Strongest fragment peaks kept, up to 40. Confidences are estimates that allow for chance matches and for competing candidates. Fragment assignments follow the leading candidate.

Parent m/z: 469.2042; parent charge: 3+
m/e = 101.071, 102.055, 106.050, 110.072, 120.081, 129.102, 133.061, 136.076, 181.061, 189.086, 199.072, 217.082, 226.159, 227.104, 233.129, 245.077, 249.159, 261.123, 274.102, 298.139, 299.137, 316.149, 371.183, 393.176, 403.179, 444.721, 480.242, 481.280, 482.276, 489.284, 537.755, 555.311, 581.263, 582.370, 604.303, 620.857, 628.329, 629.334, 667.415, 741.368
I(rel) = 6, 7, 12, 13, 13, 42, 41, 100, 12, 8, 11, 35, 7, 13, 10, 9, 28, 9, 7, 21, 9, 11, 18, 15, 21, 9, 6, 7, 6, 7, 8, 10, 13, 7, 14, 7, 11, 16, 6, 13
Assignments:
- y1, 106.050
- y4, 489.284
- y5, 604.303
- y6, 741.368
- y6^2+, 371.183
- y7^2+, 444.721
- y8^2+, 480.242
- y9^2+, 537.755
- y10^2+, 581.263
- b2, 245.077
- a2, 217.082
- int(SDA), 274.102
- Imm-E, 102.055
- Imm-H, 110.072
- Imm-F, 120.081
Matches:
#1 DESDAFHDNLRS (prob. 0.99)
Mods: none | Elemental formula: C57H84N18O24 | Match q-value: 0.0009 | Source protein: Serglycin (SRGN, P10124) | Species: Homo sapiens | Residues whose order the peaks leave open: D1-E2, N9-R11

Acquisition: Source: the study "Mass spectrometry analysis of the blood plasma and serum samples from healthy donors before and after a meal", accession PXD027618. Derived from Homo sapiens. Healthy donors gave serum before a meal and 3, 5, 7 and 9 h after a meal to follow how microbiota-derived (non-human) peptides in the bloodstream change over time after food intake. Serum peptidomes were searched against a combined human and human-microbiota protein database. Experimental condition: material: blood serum; clinical group: healthy; extract: endogenous peptides (below 10 kDa ultrafiltrate, C18 desalted). Enzyme field: none; sample not digested. Acquired on Q Exactive HF.